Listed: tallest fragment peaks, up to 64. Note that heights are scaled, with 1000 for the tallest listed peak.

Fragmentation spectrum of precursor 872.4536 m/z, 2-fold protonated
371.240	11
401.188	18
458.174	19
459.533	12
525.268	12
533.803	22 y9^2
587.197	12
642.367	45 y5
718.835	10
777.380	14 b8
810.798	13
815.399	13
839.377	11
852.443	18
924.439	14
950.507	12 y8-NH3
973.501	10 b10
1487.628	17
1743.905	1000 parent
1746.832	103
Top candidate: VGGATYQ(deam)VPVEVRPDR [80%]
Neutral mass: 1742.893 Da

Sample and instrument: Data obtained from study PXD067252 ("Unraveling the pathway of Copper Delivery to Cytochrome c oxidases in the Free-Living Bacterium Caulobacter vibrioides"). Source species: Caulobacter vibrioides NA1000. The proteins had been digested by trypsin. Instrument | timsTOF Pro.